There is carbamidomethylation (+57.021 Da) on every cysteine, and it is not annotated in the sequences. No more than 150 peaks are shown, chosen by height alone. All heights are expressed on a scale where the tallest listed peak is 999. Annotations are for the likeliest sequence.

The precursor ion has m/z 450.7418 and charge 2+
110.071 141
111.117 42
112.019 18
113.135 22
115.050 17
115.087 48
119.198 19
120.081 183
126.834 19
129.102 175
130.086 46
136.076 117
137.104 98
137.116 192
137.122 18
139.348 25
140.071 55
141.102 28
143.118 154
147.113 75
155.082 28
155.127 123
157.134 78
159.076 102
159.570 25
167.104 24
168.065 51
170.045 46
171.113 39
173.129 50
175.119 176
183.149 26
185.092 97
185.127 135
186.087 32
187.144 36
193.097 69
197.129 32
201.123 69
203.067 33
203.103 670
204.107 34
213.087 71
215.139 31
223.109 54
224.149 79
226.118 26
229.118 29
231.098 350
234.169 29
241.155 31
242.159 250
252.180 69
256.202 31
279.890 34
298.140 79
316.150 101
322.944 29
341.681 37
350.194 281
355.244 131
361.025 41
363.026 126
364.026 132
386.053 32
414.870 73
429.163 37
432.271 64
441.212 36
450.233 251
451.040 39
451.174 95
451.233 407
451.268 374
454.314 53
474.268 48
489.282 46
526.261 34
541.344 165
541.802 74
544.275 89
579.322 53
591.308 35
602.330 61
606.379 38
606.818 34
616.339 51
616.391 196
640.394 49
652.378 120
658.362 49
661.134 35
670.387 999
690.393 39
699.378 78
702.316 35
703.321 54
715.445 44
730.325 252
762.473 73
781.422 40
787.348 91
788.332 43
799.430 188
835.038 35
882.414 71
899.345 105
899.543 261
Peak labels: 155.127 is y1, 242.159 is y2, 355.244 is y3, 454.314 is y4, 541.344 is y5, 670.387 is y6, 799.430 is y7, 231.098 is b2, 137.116 is y1-H2O, 224.149 is y2-H2O, 652.378 is y6-H2O, 781.422 is y7-H2O, 213.087 is b2-H2O, 429.163 is b4-H2O, 203.103 is a2, 298.140 is internal-ESV-H2O, 316.150 is internal-ESV, 204.107 is a2 isotope
Proposed peptide: TEESVISK(+8) (high)
Mods: a heavy SILAC label on K8 | Calculated monoisotopic mass: 899.4691 Da | Cleavages seen: 7 of 7 | Precursor neutral mass: 899.469 Da | Residues whose order the peaks leave open: none

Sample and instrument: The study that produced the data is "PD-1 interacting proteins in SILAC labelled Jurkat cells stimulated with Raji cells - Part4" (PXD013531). Sample from Homo sapiens. The study identifies proteins that interact with PD-1 in Jurkat T cells expressing Twin-Strep-tagged PD-1 after contact with SILAC heavy-labelled Raji B cells, expressing or lacking PD-L1, that present the superantigen SEE. Cells were analysed before stimulation and after 2 min of stimulation, in three independent replicates. Sample details: strain: Jurkat T cells with heavy-labelled Raji B cells; material: PD-1-OST affinity-purified complexes from cell lysate; extract: Strep-Tactin affinity purification. Proteins were proteolysed with trypsin. Instrument = Orbitrap Fusion Lumos. Where isotope peaks gave a fragment's charge, it was converted to its singly charged m/z.